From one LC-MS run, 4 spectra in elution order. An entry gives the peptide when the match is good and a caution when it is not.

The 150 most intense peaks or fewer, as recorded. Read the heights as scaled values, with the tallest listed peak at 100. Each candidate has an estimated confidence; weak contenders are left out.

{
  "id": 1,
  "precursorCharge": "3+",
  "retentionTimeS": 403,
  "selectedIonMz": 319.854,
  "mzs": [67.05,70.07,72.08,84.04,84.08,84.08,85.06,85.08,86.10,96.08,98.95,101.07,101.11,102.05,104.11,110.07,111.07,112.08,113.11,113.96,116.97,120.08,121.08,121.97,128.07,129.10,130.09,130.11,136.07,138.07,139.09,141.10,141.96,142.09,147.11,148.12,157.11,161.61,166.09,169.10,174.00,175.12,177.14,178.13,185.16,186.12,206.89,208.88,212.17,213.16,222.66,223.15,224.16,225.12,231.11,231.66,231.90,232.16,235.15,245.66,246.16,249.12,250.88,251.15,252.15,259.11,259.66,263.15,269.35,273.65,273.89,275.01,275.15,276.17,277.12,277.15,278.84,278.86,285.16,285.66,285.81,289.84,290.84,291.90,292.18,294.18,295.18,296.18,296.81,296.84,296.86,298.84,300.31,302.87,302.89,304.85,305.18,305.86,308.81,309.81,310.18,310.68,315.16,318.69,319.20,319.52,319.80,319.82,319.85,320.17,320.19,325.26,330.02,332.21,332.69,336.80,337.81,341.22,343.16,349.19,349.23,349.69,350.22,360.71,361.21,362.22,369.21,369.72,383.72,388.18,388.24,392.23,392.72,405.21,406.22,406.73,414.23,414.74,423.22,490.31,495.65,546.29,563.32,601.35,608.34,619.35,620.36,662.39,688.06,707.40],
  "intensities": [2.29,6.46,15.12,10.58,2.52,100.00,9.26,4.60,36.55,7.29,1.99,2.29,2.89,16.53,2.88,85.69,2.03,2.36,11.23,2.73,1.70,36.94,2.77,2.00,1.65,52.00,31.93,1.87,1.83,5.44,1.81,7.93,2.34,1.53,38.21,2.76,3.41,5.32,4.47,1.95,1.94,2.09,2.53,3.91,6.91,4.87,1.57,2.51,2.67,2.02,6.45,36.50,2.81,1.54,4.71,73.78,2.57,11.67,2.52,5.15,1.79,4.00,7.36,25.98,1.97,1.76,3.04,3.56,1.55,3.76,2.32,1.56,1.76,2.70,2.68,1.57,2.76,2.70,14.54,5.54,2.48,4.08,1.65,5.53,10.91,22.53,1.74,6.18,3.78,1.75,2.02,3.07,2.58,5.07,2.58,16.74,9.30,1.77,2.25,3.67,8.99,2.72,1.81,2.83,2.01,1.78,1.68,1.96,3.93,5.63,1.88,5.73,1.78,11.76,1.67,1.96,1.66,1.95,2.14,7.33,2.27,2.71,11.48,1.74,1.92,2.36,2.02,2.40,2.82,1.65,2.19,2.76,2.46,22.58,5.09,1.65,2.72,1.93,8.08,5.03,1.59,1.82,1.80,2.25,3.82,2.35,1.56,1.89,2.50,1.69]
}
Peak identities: {"147.11": "y1 +K", "294.18": "y2 +F", "423.22": "y3 +E", "608.34": "y4 +K(cam)", "707.40": "y5 +V", "251.15": "b2 +HI", "350.22": "b3 +V", "332.69": "b5²⁺ +K(cam)E", "129.10": "y1-H2O", "130.09": "y1-NH3", "276.17": "y2-H2O", "277.15": "y2-NH3", "405.21": "y3-H2O", "332.21": "b3-H2O", "259.66": "b4-NH3²⁺", "223.15": "a2", "319.85": "precursor³⁺", "185.16": "internal IV-CO", "213.16": "internal IV", "249.12": "internal EF-CO", "259.11": "internal EF-H2O", "277.12": "internal EF", "315.16": "internal K(cam)E", "414.23": "internal VK(cam)E", "72.08": "imm V", "84.04": "imm E-H2O", "84.08": "imm K-NH3", "86.10": "imm L/I", "101.11": "imm K", "102.05": "imm E", "110.07": "imm H", "120.08": "imm F", "85.08": "imm K-NH3 isotope", "111.07": "imm H isotope", "121.08": "imm F isotope", "130.11": "y1-H2O isotope", "148.12": "y1 isotope", "224.16": "a2 isotope", "252.15": "b2 isotope", "295.18": "y2 isotope", "320.19": "precursor³⁺ isotope", "406.22": "y3-H2O isotope"}
Interpretation: HIVK(cam)EFK - moderate, 75%
Neutral mass: 956.540 Da

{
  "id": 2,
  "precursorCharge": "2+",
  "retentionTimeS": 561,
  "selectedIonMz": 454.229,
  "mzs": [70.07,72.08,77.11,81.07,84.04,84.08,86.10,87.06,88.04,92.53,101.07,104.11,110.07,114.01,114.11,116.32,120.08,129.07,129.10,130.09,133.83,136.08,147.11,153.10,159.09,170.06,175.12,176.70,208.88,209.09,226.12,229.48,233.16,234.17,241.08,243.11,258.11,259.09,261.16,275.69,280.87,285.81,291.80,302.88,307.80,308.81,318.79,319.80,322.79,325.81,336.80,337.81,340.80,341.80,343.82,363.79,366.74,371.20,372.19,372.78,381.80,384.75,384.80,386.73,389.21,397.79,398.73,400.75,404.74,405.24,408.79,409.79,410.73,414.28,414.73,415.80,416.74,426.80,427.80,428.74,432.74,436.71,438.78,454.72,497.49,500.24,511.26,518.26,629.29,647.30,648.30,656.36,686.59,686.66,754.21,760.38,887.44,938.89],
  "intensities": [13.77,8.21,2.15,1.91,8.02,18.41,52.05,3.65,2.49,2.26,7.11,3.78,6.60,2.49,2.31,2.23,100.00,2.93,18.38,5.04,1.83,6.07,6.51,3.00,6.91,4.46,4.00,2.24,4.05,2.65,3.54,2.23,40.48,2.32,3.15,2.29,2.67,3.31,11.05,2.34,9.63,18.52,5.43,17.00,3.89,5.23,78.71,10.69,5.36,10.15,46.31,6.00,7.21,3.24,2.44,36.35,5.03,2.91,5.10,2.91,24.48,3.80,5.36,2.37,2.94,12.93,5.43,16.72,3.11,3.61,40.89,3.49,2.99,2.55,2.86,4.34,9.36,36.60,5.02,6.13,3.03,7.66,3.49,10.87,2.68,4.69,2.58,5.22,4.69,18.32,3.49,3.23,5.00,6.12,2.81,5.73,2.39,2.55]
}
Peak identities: {"147.11": "y1 +K", "389.21": "y3 +QN", "518.26": "y4 +Q(deam)", "760.38": "y6 +LE", "261.16": "b2 +FL", "647.30": "b5 +EQ(deam)Q", "129.10": "y1-H2O", "130.09": "y1-NH3", "371.20": "y3-H2O", "500.24": "y4-H2O", "372.19": "b3-H2O", "629.29": "b5-H2O", "233.16": "a2", "84.04": "imm E-H2O", "84.08": "imm K-NH3", "86.10": "imm L/I", "87.06": "imm N", "101.07": "imm Q", "120.08": "imm F", "234.17": "a2 isotope", "648.30": "b5 isotope"}
Interpretation: FLEQ(deam)QNK - strong, 85%
Cleavages seen: 6 of 6
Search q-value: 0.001
Neutral mass: 906.443 Da
Order taken from the database: none

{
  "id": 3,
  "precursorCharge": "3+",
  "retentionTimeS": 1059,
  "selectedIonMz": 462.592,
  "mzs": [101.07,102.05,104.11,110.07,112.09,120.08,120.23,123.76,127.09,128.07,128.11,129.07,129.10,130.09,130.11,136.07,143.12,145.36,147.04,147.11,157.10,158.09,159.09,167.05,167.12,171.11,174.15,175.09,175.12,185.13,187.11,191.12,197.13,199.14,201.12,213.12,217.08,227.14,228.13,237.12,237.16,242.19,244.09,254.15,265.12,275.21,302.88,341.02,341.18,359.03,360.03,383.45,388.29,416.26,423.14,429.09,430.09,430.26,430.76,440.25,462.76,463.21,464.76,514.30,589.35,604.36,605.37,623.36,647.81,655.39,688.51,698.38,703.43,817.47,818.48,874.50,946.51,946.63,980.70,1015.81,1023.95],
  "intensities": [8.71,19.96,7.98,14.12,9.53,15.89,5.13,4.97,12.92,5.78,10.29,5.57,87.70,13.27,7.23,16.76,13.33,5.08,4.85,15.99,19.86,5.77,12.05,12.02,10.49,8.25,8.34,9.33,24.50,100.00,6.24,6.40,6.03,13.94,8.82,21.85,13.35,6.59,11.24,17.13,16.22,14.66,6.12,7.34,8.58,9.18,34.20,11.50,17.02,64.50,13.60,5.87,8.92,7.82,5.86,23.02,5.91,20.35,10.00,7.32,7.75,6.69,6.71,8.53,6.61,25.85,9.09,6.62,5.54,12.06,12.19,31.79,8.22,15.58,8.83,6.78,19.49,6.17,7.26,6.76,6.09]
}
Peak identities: {"147.11": "y1 +K", "275.21": "y2 +K", "388.29": "y3 +L", "604.36": "y5 +SE", "703.43": "y6 +V", "817.47": "y7 +N", "946.51": "y8 +E", "213.12": "b2 +(ac)-GL", "341.18": "b4 +AG", "440.25": "b5 +V", "129.10": "y1-H2O", "130.09": "y1-NH3", "464.76": "y8-H2O²⁺", "185.13": "a2", "228.13": "internal AGV", "102.05": "imm E", "130.11": "y1-H2O isotope", "605.37": "y5 isotope", "818.48": "y7 isotope"}
Interpretation: (ac)-GLAGVENVSELKK - strong, 85%
Cleavages seen: 9 of 12
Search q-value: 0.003
Source protein: Glycogen phosphorylase, muscle form (Pygm, Q9WUB3)
Neutral mass: 1384.754 Da
Order taken from the database: G1-L2, A3-G4, S9-E10

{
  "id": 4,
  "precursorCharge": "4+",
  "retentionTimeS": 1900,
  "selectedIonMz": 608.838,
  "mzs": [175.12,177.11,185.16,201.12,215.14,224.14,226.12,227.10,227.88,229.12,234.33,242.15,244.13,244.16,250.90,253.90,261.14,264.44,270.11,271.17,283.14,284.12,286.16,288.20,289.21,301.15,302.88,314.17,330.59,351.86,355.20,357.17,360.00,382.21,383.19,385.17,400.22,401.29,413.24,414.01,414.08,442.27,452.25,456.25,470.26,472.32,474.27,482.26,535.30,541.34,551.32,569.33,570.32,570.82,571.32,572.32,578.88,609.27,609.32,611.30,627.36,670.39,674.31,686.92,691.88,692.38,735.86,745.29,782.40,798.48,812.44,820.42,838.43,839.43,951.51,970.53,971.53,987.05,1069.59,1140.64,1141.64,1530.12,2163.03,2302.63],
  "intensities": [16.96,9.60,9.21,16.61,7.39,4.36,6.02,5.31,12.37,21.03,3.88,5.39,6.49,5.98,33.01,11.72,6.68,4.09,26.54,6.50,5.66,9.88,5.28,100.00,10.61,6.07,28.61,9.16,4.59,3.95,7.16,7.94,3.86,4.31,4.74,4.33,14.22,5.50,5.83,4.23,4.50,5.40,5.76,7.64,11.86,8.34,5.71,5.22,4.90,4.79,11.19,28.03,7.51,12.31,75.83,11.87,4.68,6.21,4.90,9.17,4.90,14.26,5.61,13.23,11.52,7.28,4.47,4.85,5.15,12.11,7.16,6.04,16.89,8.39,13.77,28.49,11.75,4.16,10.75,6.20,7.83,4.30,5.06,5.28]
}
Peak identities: {"175.12": "y1 +R", "288.20": "y2 +I", "474.27": "y4 +AD", "571.32": "y5 +P", "286.16": "y5²⁺", "670.39": "y6 +V", "798.48": "y7 +K", "970.53": "y9 +GD", "1069.59": "y10 +V", "535.30": "y10²⁺", "1140.64": "y11 +A", "570.82": "y11²⁺", "627.36": "y12²⁺ +I", "691.88": "y13²⁺ +E", "242.15": "b2 +(ac)-AK", "357.17": "b3 +D", "470.26": "b4 +I", "569.33": "b5 +V", "838.43": "b8 +PGD", "951.51": "b9 +I", "271.17": "y2-NH3", "224.14": "b2-H2O", "452.25": "b4-H2O", "551.32": "b5-H2O", "820.42": "b8-H2O", "442.27": "a4", "541.34": "a5", "201.12": "internal DI-CO", "229.12": "internal DI", "244.13": "internal KD", "270.11": "internal PGD", "284.12": "internal PAD", "301.15": "internal GDK", "314.17": "internal EIA", "383.19": "internal PGDI", "400.22": "internal VGDK", "413.24": "internal VEIA", "482.26": "internal PGDIV", "611.30": "internal PGDIVE", "289.21": "y2 isotope", "572.32": "y5 isotope", "692.38": "y13²⁺ isotope", "839.43": "b8 isotope", "971.53": "y9 isotope", "1141.64": "y11 isotope"}
Interpretation: (ac)-AKDIVPGDIVEIAVGDKVPADIR - strong, 85%
Cleavages seen: 17 of 22
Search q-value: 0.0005
Source protein: Sarcoplasmic/endoplasmic reticulum calcium ATPase 2 (Atp2a2, O55143)
Neutral mass: 2431.323 Da
Order taken from the database: A1-K2, P6-D8, G15-D16, A20-D21

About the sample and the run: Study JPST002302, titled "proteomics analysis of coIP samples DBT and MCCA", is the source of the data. The origin of the sample is Mus musculus. Experimental condition: genotype: wild type; treatment: IgG control pull-down. Protein cleavage by trypsin. Acquired on Q Exactive with HCD.